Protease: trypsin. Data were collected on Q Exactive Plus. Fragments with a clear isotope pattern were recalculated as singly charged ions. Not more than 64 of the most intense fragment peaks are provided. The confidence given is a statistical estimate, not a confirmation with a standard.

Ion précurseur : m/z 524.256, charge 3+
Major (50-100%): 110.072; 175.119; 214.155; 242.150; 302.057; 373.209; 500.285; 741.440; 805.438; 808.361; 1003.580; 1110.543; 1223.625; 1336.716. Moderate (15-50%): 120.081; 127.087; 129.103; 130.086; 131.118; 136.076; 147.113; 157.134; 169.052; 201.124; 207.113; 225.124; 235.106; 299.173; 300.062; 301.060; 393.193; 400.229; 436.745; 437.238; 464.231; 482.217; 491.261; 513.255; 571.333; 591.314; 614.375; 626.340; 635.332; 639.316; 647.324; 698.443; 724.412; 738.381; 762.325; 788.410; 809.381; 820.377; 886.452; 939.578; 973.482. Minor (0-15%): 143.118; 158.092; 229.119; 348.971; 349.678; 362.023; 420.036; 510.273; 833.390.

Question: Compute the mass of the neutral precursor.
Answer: The neutral mass is 1569.746 Da, from (m/z − 1.00728) × 3.

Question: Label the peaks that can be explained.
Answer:
147.113  y1
373.209  y3
510.273  y4
639.316  y5
738.381  y6
500.285  b4
647.324  b5
833.390  b7
129.103  y1-18
130.086  y1-17
110.072  immonium H

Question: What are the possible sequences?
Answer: RETLM(+15.99)DAVEHPEK, probability 99%